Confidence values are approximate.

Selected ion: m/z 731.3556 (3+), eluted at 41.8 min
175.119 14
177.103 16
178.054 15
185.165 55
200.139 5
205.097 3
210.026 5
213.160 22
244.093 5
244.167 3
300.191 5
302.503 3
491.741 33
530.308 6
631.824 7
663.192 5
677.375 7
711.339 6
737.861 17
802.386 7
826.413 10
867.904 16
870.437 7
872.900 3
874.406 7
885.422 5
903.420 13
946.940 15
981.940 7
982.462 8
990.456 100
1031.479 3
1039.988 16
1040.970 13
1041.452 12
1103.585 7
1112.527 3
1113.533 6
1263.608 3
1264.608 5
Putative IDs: {"IVSSAMEPDREYHFGQAVR": "confident"}
PTMs: none | Molecular formula: C95H146N28O30S | Share of listed intensity explained: 66% | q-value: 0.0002 | From protein: Complement factor H (CFH, P08603) | Residues: 157-175 | Organism: Homo sapiens | Observed mass: 2191.045 Da | Order not fixed by the main ion series: P8-D9, R10-H13, G15-V18
Fragment assignments: {"175.119": "y1 +R", "530.308": "y5", "677.375": "y6 +F", "631.824": "y10^2+", "737.861": "y12^2+ +PD", "802.386": "y13^2+ +E", "867.904": "y14^2+ +M", "903.420": "y15^2+ +A", "946.940": "y16^2+ +S", "990.456": "y17^2+ +S", "1039.988": "y18^2+ +V", "213.160": "b2 +IV", "300.191": "b3 +S", "981.940": "y17-NH3^2+", "1031.479": "y18-NH3^2+", "185.165": "a2", "177.103": "internal FG-CO", "205.097": "internal FG"}

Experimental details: The sample was taken from Homo sapiens. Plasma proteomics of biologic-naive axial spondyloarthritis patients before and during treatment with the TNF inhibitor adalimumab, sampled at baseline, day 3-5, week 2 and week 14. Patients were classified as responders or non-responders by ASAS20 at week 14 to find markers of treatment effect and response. Sample conditions: material: depleted plasma; treatment: adalimumab; clinical group: axial spondyloarthritis, non-responder. The proteins had been digested by trypsin. Tandem mass spectra were obtained on Q Exactive HF.